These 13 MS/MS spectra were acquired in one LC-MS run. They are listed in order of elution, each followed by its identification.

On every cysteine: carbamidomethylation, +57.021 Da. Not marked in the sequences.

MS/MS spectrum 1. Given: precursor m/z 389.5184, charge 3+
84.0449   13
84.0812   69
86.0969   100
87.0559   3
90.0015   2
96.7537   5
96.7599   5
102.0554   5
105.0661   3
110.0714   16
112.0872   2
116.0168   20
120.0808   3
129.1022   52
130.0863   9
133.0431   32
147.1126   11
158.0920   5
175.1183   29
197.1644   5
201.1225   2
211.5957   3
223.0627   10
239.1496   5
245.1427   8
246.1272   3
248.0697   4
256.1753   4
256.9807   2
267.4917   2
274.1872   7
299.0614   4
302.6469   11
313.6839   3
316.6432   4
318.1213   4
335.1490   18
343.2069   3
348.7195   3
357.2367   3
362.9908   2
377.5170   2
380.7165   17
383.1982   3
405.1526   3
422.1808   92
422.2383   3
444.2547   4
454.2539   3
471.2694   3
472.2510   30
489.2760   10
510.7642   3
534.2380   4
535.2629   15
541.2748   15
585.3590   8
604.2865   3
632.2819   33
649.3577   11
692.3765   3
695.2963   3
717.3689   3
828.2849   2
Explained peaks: y1 +R at 175.1183; y2 +C at 335.1490; y3 +S at 422.1808; y3^2+ at 211.5957; y4 +I at 535.2629; y5 +C at 695.2963; y8^2+ +RSE at 534.2380; b2 +VR at 256.1753; b3 +S at 343.2069; b4 +E at 472.2510; b5 +C at 632.2819; b5^2+ at 316.6432; y1-NH3 at 158.0920; y2-NH3 at 318.1213; y3-NH3 at 405.1526; b2-NH3 at 239.1496; b2-NH3^2+ at 120.0808; a4 at 444.2547; a5 at 604.2865; int(IS) at 201.1225; int(SC) at 248.0697; imm(E-H2O) at 84.0449; imm(L/I) at 86.0969; imm(E) at 102.0554; imm(R-NH3) at 112.0872; imm(C(cam)) at 133.0431
Putative peptide: VRSECISCR (prob. 0.99)

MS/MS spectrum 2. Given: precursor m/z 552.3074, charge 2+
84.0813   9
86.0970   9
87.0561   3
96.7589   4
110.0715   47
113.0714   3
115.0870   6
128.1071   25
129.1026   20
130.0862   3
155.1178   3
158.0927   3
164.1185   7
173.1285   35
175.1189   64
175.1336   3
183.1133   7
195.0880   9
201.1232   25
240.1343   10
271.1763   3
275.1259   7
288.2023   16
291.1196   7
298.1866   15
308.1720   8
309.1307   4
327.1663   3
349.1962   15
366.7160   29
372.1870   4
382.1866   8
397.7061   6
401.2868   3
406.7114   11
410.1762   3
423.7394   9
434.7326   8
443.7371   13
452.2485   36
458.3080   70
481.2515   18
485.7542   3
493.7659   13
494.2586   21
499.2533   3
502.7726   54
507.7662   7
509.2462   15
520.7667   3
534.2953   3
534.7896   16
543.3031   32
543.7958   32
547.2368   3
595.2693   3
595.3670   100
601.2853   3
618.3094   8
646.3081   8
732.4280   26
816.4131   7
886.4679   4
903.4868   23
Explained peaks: y1 +R at 175.1189; y2 +I at 288.2023; y3 +I at 401.2868; y4 +G at 458.3080; y5 +H at 595.3670; y5^2+ at 298.1866; y6 +H at 732.4280; y6^2+ at 366.7160; y7^2+ +N at 423.7394; y8 +G at 903.4868; y8^2+ at 452.2485; y9^2+ +T at 502.7726; b2 +VT at 201.1232; b4 +GN at 372.1870; b5 +H at 509.2462; b6 +H at 646.3081; b8 +GI at 816.4131; y1-NH3 at 158.0927; y2-NH3 at 271.1763; y8-NH3 at 886.4679; y8-NH3^2+ at 443.7371; y9-H2O^2+ at 493.7659; y9-NH3^2+ at 494.2586; b2-H2O at 183.1133; b3-H2O at 240.1343; a2 at 173.1285; a5 at 481.2515; a6 at 618.3094; p-H2O^2+ at 543.3031; p-NH3^2+ at 543.7958; int(HG) at 195.0880; int(HH) at 275.1259; int(HGI) at 308.1720; int(GNH) at 309.1307; int(TGNH) at 410.1762; imm(L/I) at 86.0970; imm(N) at 87.0561; imm(H) at 110.0715
Putative peptide: VTGNHHGIIR (prob. 0.99)

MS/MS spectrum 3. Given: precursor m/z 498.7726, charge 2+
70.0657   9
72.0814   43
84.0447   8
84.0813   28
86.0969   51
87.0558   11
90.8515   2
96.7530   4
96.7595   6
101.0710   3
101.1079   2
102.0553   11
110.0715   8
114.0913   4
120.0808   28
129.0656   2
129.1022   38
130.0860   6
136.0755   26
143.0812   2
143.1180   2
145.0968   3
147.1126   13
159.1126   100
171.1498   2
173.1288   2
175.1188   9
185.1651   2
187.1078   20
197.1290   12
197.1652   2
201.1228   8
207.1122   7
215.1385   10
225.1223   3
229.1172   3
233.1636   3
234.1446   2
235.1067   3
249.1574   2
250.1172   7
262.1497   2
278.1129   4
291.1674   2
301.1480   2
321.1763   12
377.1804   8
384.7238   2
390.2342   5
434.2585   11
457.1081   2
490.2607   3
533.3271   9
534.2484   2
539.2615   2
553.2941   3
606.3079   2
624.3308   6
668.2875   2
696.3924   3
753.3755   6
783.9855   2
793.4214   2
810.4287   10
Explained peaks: y1 +K at 147.1126; y2 +S at 234.1446; y3 +S at 321.1763; y4 +I at 434.2585; y5 +V at 533.3271; y6 +Y at 696.3924; y7 +N at 810.4287; b2 +SV at 187.1078; b3 +N at 301.1480; y1-H2O at 129.1022; y1-NH3 at 130.0860; a2 at 159.1126; p-NH3^2+ at 490.2607; int(IS-CO) at 173.1288; int(IS) at 201.1228; int(NY-CO) at 250.1172; int(NY) at 278.1129; int(VNY) at 377.1804; imm(V) at 72.0814; imm(K-NH3) at 84.0813; imm(L/I) at 86.0969; imm(N) at 87.0558; imm(K) at 101.1079; imm(Y) at 136.0755
Putative peptide: SVNYVISSK (prob. 0.99)

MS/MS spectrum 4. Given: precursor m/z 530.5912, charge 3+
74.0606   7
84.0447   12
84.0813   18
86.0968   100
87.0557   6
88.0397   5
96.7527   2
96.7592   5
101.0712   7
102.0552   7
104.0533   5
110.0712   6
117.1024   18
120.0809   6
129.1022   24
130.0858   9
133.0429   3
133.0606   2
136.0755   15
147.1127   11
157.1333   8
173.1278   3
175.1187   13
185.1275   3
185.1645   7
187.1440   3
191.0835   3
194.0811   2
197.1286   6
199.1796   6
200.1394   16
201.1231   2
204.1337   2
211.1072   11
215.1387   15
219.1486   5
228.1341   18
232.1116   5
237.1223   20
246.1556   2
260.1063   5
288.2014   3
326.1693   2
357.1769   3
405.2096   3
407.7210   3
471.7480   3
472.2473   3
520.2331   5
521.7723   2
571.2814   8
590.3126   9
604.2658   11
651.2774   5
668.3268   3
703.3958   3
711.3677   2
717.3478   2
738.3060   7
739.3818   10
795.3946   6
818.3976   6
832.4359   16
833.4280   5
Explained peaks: y1 +K at 147.1127; y1^2+ at 74.0606; y2 +G at 204.1337; y4 +SN at 405.2096; y5 +D at 520.2331; y6 +M at 651.2774; y7 +S at 738.3060; b5 at 571.2814; b6 +P at 668.3268; b7 +A at 739.3818; y1-H2O at 129.1022; y1-NH3 at 130.0858; imm(E-H2O) at 84.0447; imm(K-NH3) at 84.0813; imm(L/I) at 86.0968; imm(N) at 87.0557; imm(D) at 88.0397; imm(E) at 102.0552; imm(M) at 104.0533
Putative peptide: LGREDPALSMDSNGK (prob. 0.99)
Probable co-eluting peptide: VQEITDNIK (2+), giving b2 at 228.1341; b3 at 357.1769; y5 at 590.3126; y6 at 703.3958; y7 at 832.4359

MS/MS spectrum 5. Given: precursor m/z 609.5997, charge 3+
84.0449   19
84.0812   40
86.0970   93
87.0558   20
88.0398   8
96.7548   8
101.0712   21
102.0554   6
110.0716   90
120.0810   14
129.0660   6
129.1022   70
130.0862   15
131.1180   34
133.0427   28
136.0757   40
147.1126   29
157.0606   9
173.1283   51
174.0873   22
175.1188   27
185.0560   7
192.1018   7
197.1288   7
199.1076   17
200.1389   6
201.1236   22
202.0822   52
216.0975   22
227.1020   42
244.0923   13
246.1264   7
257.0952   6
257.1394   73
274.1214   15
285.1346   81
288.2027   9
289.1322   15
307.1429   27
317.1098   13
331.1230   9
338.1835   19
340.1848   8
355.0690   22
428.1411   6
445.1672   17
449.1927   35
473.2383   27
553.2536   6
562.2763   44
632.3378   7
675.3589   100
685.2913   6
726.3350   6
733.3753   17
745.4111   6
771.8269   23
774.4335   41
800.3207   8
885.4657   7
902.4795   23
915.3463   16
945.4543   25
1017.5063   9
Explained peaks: y1 +K at 147.1126; y2 +C at 307.1429; y5 +SQY at 685.2913; y6 +D at 800.3207; y7 +D at 915.3463; y12^2+ at 771.8269; b2 +HF at 285.1346; y1-H2O at 129.1022; y1-NH3 at 130.0862; y2-H2O at 289.1322; a2 at 257.1394; int(DSQ) at 331.1230; int(PEL) at 340.1848; imm(E-H2O) at 84.0449; imm(K-NH3) at 84.0812; imm(L/I) at 86.0970; imm(D) at 88.0398; imm(Q) at 101.0712; imm(E) at 102.0554; imm(H) at 110.0716; imm(F) at 120.0810; imm(C(cam)) at 133.0427; imm(Y) at 136.0757
Putative peptide: HFPELCKDDSQYCK (prob. 0.90)
Probable co-eluting peptide: NSDQVLINCR (2+), giving y1 at 175.1188; b2 at 202.0822; b3 at 317.1098; b4 at 445.1672; y3 at 449.1927; y4 at 562.2763; y5 at 675.3589; y7 at 902.4795; y8 at 1017.5063

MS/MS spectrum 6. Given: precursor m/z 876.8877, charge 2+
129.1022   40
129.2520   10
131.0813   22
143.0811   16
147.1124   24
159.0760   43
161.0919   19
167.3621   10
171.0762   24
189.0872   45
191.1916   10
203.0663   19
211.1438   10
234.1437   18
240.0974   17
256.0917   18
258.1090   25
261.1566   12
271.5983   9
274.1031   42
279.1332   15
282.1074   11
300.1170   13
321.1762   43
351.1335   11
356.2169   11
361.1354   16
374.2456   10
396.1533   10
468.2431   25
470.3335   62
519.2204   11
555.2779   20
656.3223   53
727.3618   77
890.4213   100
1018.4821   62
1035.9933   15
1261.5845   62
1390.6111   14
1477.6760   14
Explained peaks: y1 +K at 147.1124; y2 +S at 234.1437; y3 +S at 321.1762; y4 +F at 468.2431; y5 +S at 555.2779; y6 +T at 656.3223; y7 +A at 727.3618; y8 +Y at 890.4213; y9 +Q at 1018.4821; y11 +GW at 1261.5845; y12 +E at 1390.6111; y13 +S at 1477.6760; b2 +ST at 189.0872; y1-H2O at 129.1022; b2-H2O at 171.0762; b3-H2O at 258.1090; a2 at 161.0919; int(SEG-H2O) at 256.0917; int(SEG) at 274.1031; int(SSEG) at 361.1354
Putative peptide: STSSEGWQYATSFSSK (prob. 0.99)

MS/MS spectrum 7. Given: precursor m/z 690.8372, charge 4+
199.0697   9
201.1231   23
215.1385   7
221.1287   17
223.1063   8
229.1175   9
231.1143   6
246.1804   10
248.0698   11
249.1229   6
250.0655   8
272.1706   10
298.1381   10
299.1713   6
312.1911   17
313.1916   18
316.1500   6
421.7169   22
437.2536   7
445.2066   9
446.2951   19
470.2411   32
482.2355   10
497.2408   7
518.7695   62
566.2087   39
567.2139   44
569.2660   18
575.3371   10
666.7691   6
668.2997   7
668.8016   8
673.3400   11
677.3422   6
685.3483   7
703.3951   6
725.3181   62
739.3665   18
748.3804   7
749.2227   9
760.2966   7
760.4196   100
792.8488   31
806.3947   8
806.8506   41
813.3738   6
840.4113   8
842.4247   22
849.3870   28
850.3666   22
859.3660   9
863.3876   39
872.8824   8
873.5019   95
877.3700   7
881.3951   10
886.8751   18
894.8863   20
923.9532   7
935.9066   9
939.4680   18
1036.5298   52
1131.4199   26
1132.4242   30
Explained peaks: y2 +VK at 246.1804; y4 +SI at 446.2951; y5 +E at 575.3371; y6 +Q at 703.3951; y7 +G at 760.4196; y8 +I at 873.5019; y8^2+ at 437.2536; b3 +ESV at 316.1500; b16^2+ at 859.3660; b17^2+ +A at 894.8863; y4-NH3^2+ at 215.1385; b2-H2O at 199.0697; b3-H2O at 298.1381; b4-H2O at 445.2066; b16-H2O^2+ at 850.3666; b18-NH3^2+ at 935.9066; int(IGQ) at 299.1713
Putative peptide: ESVFLHADDKDGSSDNAVIGQESIVK (prob. 0.90)

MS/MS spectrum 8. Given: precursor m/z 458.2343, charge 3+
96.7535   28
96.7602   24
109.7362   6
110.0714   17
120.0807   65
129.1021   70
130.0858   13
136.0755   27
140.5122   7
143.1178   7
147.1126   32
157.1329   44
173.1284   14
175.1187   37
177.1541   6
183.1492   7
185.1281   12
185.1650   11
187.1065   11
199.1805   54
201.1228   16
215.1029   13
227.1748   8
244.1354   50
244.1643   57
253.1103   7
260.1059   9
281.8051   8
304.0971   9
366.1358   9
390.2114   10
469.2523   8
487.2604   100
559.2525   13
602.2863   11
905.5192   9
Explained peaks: y1 +R at 175.1187; y3 +SQ at 390.2114; y4 +P at 487.2604; y4^2+ at 244.1354; y5 +D at 602.2863; b2 +AI at 185.1281; b6 at 559.2525; y4-H2O at 469.2523; a2 at 157.1329; int(MGA) at 260.1059; int(DMG) at 304.0971
Putative peptide: AIDMGAIVDPSQR (prob. 0.99)

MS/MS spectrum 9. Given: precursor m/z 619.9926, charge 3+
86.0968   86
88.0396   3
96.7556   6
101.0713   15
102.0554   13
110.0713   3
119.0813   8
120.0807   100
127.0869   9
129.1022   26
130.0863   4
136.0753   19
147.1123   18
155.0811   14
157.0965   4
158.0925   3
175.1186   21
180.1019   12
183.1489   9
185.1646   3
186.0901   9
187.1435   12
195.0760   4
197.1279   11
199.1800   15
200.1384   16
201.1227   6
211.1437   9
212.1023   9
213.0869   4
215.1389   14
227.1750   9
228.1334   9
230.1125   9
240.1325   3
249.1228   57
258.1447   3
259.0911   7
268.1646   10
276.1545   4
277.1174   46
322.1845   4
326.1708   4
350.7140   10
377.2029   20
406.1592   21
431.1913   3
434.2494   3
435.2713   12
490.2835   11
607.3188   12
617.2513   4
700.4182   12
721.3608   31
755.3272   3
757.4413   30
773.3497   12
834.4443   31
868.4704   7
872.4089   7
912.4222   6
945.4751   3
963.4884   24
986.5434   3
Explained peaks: y1 +K at 147.1123; y2 +E at 276.1545; y3 +T at 377.2029; y4 +I at 490.2835; y6 +PL at 700.4182; y6^2+ at 350.7140; y7 +G at 757.4413; y9 +TQ at 986.5434; b2 +VG at 157.0965; b8 at 773.3497; b9 +V at 872.4089; y1-NH3 at 130.0863; y2-H2O at 258.1447; y3-H2O^2+ at 180.1019; y8-NH3 at 868.4704; y8-H2O^2+ at 434.2494; b8-H2O at 755.3272; a2 at 129.1022; int(GP-CO) at 127.0869; int(GP) at 155.0811; int(PL-CO) at 183.1489; int(IT-CO) at 187.1435; int(IT-H2O) at 197.1279; int(LI-CO) at 199.1800; int(VT) at 201.1227; int(PL) at 211.1437; int(GPG) at 212.1023; int(IT) at 215.1389; int(LI) at 227.1750; int(TQ) at 230.1125; int(EE) at 259.0911; int(GPL) at 268.1646; int(PGFE) at 431.1913; int(PGFEEG) at 617.2513; imm(L/I) at 86.0968; imm(Q) at 101.0713; imm(E) at 102.0554; imm(F) at 120.0807
Putative peptide: VGPGFEEGVTQGPLITEK (prob. 0.99)
Probable co-eluting peptide: FEELNGDLFR (2+), giving y1 at 175.1186; b2 at 277.1174; y2 at 322.1845; b3 at 406.1592; y3 at 435.2713; y5 at 607.3188; y6 at 721.3608; y7 at 834.4443; y8 at 963.4884

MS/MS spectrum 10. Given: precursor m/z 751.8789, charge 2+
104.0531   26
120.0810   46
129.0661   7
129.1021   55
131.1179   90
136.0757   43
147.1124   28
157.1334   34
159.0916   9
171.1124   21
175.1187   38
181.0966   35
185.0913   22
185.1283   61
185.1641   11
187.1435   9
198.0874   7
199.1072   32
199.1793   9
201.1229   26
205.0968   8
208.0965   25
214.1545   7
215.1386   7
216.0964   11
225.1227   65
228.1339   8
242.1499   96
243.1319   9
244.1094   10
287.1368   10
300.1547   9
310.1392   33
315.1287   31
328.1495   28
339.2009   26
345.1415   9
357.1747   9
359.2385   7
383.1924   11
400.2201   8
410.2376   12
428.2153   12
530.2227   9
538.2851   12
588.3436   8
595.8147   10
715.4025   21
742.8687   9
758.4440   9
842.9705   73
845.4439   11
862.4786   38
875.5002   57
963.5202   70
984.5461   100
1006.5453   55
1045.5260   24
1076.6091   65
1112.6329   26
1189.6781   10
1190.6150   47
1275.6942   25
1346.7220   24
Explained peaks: y1 +K at 147.1124; y5 at 588.3436; y7 +AW at 845.4439; y9 +AE at 1045.5260; b2 +QS at 216.0964; b3 +E at 345.1415; y1-H2O at 129.1021; b2-H2O at 198.0874; p-H2O^2+ at 742.8687; imm(W) at 159.0916
Putative peptide: QSEIAEAWDNLVK (prob. 0.90)

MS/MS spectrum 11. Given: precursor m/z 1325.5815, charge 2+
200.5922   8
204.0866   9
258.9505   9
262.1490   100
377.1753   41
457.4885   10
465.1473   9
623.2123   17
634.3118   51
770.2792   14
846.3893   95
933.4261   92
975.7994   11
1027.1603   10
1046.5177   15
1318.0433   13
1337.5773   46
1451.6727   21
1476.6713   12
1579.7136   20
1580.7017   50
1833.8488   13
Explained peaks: y2 +SR at 262.1490; y3 +D at 377.1753; y6 +SAV at 634.3118; y8 +PD at 846.3893; y9 +S at 933.4261; y10 +L at 1046.5177; y12 +CM at 1337.5773; y14 +EI at 1579.7136; b5 at 623.2123; b6 +F at 770.2792
Putative peptide: DFCAEFSTLEICMLSPDSAVDSR (prob. 0.90)

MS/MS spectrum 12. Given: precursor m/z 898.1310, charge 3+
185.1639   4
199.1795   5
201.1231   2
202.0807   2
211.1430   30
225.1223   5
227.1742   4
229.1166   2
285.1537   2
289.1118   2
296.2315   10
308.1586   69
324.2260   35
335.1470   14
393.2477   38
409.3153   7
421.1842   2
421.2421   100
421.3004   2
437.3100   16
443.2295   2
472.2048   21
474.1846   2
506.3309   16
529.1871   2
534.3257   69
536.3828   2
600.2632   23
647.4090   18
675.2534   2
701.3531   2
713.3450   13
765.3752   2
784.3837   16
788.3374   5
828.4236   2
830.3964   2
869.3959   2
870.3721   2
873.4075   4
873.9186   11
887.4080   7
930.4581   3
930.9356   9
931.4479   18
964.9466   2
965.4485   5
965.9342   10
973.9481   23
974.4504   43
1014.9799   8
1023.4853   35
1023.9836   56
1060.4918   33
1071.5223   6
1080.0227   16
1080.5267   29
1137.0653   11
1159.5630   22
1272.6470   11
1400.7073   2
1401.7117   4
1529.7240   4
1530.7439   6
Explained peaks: y2 +CR at 335.1470; y3 +H at 472.2048; y4 +Q at 600.2632; y5 +I at 713.3450; y6 +A at 784.3837; y7 +F at 931.4479; y8 +E at 1060.4918; y9 +V at 1159.5630; y10 +L at 1272.6470; y11 +Q at 1400.7073; y12^2+ +E at 765.3752; y14^2+ +SE at 873.4075; y16^2+ +SN at 973.9481; y17^2+ +V at 1023.4853; y18^2+ +L at 1080.0227; b3 +[Gln->pyro-Glu]-QVP at 308.1586; b4 +L at 421.2421; b5 +L at 534.3257; b6 +L at 647.4090; y16-H2O^2+ at 964.9466; a4 at 393.2477; a5 at 506.3309; int(LL-CO) at 199.1795; int(VE-CO) at 201.1231; int(SN) at 202.0807; int(PL) at 211.1430; int(LL) at 227.1742; int(VE) at 229.1166; int(SNS) at 289.1118; int(PLL) at 324.2260; int(PLLL) at 437.3100; y16^2+ isotope at 974.4504; y17^2+ isotope at 1023.9836; y18^2+ isotope at 1080.5267
Putative peptide: [Gln->pyro-Glu]-QVPLLLVSNSEEQLVEFAIQHCR (prob. 0.99)

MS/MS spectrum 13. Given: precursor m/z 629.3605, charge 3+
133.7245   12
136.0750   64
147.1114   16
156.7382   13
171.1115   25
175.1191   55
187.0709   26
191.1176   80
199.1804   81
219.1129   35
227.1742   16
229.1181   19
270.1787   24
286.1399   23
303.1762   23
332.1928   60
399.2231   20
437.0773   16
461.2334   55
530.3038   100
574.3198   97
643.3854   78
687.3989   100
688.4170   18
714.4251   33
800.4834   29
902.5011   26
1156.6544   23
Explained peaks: y1 +K at 147.1114; y4 +EGQ at 461.2334; y5 +L at 574.3198; y6 +L at 687.3989; y7 +L at 800.4834; y11 at 1156.6544; b2 +AF at 219.1129; b3 +L at 332.1928; a2 at 191.1176; int(LG) at 171.1115; int(GE) at 187.0709; int(LI-CO) at 199.1804; int(LI) at 227.1742; int(DL) at 229.1181; int(LGD) at 286.1399; int(LGDL) at 399.2231
Putative peptide: AFLGDLIGEGLLLLEGQK (prob. 0.90)

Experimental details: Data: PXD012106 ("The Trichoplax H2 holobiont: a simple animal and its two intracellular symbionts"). Sample organism: Trichoplax sp. H2. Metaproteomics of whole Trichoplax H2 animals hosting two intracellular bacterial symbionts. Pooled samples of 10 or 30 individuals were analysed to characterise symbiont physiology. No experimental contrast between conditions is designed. Conditions of this sample: material: whole animals. Protease used: trypsin. Fragmentation by HCD; spectra measured on Q Exactive.